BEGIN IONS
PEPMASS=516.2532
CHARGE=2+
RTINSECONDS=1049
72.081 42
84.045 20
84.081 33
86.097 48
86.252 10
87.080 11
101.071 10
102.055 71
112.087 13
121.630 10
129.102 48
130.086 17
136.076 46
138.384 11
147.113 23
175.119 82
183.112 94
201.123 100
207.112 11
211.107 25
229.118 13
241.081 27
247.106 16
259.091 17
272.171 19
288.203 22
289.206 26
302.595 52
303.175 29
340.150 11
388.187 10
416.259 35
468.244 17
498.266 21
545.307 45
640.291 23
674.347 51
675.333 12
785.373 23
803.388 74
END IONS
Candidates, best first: {"EVEEELQR": "secure, 99%"}
Monoisotopic mass: 1030.4931 Da | Matched intensity: 58% | Bond coverage: 6 of 7 | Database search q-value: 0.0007 | Neutral mass: 1030.492 Da | Residues the ladder does not order: E1-V2
Peak identities: 175.12 is y(1), 303.18 is y(2), 416.26 is y(3), 545.31 is y(4), 674.35 is y(5), 803.39 is y(6), 229.12 is b(2), 785.37 is y(6)-H2O, 211.11 is b(2)-H2O, 340.15 is b(3)-H2O, 102.06 is a(1), 201.12 is a(2), 241.08 is internal EE-H2O, 259.09 is internal EE, 72.08 is imm V, 84.05 is imm E-H2O, 86.10 is imm L/I, 101.07 is imm Q, 112.09 is imm R-NH3

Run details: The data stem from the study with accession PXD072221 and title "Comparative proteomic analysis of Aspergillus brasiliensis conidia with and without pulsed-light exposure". The sample under study is from Aspergillus brasiliensis CBS 101740. Conditions of this sample: strain: CBS 101740; material: conidia; treatment: untreated control; dose: 0 J/cm2. Protein digestion was performed with trypsin. Spectrometer: Q Exactive HF.